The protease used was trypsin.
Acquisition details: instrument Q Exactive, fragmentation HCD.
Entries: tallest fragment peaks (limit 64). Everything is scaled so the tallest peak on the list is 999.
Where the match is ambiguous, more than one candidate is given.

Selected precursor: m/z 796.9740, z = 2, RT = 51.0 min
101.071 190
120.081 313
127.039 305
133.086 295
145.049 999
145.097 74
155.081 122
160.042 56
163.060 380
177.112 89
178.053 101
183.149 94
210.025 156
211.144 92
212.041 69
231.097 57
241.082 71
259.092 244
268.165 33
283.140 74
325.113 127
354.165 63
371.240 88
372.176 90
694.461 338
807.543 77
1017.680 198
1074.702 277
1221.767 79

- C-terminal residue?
  Arginine, R.

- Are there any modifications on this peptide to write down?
  No, there is none to report.

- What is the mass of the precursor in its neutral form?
  Neutral mass: 1591.933 Da; formula: (m/z − 1.00728) × 2.

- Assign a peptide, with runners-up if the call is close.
  - EELFGPILPILPVR | 99%

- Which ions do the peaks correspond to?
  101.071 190 n/a
120.081 313 Imm-F
127.039 305 n/a
133.086 295 n/a
145.049 999 n/a
145.097 74 n/a
155.081 122 n/a
160.042 56 n/a
163.060 380 n/a
177.112 89 n/a
178.053 101 n/a
183.149 94 n/a
210.025 156 n/a
211.144 92 n/a
212.041 69 n/a
231.097 57 a2
241.082 71 b2-18
259.092 244 b2
268.165 33 GPI internal
283.140 74 n/a
325.113 127 n/a
354.165 63 b3-18
371.240 88 y3
372.176 90 b3
694.461 338 y6
807.543 77 y7
1017.680 198 y9
1074.702 277 y10
1221.767 79 y11

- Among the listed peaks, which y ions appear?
  y3, y6, y7, y9, y10 and y11.